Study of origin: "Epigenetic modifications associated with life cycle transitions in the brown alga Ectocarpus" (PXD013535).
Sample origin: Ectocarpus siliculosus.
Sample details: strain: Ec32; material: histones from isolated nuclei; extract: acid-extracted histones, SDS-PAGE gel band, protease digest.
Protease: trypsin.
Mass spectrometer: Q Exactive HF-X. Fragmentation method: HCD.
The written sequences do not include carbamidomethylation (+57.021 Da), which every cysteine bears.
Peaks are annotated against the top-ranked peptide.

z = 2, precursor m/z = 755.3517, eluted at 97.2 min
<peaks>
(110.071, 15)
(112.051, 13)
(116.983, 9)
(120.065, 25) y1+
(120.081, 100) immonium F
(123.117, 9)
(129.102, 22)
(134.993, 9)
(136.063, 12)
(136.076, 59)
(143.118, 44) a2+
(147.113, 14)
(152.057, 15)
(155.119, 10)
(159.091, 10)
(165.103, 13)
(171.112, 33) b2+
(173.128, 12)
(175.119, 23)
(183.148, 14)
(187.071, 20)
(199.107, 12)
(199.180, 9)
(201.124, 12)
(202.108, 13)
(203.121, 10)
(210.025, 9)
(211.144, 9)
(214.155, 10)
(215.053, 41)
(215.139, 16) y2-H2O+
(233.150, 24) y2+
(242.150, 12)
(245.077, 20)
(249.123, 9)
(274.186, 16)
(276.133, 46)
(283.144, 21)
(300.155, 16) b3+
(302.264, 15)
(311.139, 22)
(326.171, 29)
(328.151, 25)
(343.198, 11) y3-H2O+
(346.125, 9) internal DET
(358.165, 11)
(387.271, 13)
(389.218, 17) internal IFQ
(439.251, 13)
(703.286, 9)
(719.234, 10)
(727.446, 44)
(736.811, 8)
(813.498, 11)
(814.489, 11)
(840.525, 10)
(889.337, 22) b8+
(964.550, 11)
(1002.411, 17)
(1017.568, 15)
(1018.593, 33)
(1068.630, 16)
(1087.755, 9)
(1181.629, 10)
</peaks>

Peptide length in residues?
13 amino acid residues.

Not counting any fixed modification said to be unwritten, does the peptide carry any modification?
None to report.

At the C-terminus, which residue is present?
That is threonine (T).

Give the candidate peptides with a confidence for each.
  GIEDETDEIFQLT, high